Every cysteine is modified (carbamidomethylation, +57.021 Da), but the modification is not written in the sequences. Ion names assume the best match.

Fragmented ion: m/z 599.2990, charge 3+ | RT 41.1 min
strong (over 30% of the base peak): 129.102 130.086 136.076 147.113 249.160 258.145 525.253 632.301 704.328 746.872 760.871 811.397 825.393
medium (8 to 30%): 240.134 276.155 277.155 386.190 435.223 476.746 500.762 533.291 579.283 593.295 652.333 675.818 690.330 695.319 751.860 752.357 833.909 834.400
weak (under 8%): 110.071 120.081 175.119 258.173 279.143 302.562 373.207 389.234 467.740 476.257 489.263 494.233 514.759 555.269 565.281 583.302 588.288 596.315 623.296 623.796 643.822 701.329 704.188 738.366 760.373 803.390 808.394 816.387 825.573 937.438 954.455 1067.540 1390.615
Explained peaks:
y1 +K 147.113
y2 +E 276.155
y3 +L 389.234
y5 +SG 533.291
y11^2 652.333
y13^2 +TD 760.373
b2 +YL 277.155
b7^2 467.740
b8^2 +D 525.253
b10^2 +VD 632.301
b11^2 +S 675.818
b12^2 +G 704.328
b13^2 +L 760.871
b14^2 +E 825.393
y1-H2O 129.102
y1-NH3 130.086
y2-H2O 258.145
y10-H2O^2 565.281
y11-NH3^2 643.822
y12-NH3^2 701.329
y14-NH3^2 808.394
b10-H2O^2 623.296
b12-NH3 1390.615
b12-H2O^2 695.319
b13-H2O^2 751.860
b13-NH3^2 752.357
b14-H2O^2 816.387
a2 249.160
parent-H2O^3 593.295
Imm-Y 136.076
b10-H2O^2 iso1 623.796
Peptide matches:
  YLTDRREDVDSGLEK, probability 99%
Chemical formula: C75H122N22O29 | Theoretical neutral mass: 1794.8748 Da | Precursor neutral mass: 1794.875 Da | Residues the ladder does not order: Y1-L2, T3-D4, R5-E7, V9-D10

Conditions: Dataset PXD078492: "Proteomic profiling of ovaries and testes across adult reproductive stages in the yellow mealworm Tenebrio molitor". This sample is of Tenebrio molitor origin. Experimental condition: material: ovary; time: 1 days post-eclosion. Proteins were digested with trypsin. Fragmentation: HCD; instrument: Q Exactive HF.